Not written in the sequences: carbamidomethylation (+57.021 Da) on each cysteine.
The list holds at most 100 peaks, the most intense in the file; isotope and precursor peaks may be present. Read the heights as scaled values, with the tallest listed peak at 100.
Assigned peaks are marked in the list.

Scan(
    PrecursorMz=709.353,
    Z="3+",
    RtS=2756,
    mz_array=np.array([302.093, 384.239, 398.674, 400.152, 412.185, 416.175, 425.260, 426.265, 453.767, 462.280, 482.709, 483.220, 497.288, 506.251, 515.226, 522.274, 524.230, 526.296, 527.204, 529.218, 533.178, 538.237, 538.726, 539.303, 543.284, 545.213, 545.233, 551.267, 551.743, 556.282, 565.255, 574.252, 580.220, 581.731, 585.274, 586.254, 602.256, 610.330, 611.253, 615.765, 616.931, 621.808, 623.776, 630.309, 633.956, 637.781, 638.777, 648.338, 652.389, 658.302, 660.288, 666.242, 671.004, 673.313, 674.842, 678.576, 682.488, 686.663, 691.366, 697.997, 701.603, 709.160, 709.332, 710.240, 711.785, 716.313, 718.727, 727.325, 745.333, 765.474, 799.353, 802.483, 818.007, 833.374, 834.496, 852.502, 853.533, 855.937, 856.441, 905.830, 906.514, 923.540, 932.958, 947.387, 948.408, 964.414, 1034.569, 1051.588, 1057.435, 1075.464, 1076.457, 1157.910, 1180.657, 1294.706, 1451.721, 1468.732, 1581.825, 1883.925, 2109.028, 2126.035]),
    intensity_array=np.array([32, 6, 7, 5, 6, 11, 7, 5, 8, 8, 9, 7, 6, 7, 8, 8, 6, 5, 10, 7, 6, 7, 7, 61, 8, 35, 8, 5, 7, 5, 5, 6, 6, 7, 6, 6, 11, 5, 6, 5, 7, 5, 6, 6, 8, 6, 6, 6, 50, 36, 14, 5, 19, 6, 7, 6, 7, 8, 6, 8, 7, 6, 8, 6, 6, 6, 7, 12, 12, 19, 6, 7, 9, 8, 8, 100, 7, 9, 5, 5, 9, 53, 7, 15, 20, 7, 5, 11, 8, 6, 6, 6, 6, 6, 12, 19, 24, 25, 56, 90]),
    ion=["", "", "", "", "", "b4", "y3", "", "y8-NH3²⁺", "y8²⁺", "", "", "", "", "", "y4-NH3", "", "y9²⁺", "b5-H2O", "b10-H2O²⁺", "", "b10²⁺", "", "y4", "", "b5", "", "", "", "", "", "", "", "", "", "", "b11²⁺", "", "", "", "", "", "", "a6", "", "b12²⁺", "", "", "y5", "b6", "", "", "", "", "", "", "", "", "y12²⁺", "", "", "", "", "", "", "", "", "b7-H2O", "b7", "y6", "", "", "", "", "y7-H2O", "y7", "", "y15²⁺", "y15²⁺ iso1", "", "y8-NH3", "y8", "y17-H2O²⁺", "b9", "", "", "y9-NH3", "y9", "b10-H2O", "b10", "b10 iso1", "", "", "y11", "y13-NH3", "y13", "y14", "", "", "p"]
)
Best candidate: DKGDEISSDQQASLLNHIR
Estimated confidence: leaning, 80%
Could also be: DKGDELSSDQQASLLNHIR, doubtful, 20%
Observed mass: 2125.037 Da

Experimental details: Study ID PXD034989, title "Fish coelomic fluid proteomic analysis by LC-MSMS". Proteins were digested with trypsin. Note that the instrument was timsTOF Pro.